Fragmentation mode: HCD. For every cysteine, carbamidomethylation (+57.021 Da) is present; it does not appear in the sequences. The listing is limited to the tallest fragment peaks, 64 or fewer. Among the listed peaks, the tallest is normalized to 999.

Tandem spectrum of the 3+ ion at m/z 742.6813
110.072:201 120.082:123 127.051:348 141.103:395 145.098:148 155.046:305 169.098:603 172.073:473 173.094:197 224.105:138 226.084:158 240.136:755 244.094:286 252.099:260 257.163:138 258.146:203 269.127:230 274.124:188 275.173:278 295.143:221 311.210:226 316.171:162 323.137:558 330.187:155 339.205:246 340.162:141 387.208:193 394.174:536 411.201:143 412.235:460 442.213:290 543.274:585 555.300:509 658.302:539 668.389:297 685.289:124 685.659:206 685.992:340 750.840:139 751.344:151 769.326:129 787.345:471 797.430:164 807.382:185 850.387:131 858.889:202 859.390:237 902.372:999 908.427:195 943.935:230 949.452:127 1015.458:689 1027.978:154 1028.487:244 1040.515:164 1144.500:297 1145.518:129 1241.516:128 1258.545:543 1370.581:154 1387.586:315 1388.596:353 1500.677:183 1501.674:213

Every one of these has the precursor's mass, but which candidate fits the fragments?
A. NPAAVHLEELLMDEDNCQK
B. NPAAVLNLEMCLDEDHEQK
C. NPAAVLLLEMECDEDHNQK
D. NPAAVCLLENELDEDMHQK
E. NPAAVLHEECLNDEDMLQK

NPAAVCLLENELDEDMHQK, option D.

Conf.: very strong
Peak assignments: 110.072 [H immonium], 240.136 [int. PAA], 257.163 [y2-H2O], 258.146 [y2-NH3], 275.173 [y2], 339.205 [int. PAAV], 387.208 [int. CLL], 394.174 [y6(2+)], 412.235 [y3], 543.274 [y4], 658.302 [y5], 685.289 [y11-H2O(2+)], 750.840 [y12(2+)], 751.344 [y12(2+) 13C], 787.345 [y6], 807.382 [y13(2+)], 902.372 [y7], 1015.458 [y8], 1144.500 [y9], 1241.516 [y10-NH3], 1258.545 [y10], 1387.586 [y11], 1388.596 [y11 13C], 1500.677 [y12], 1501.674 [y12 13C]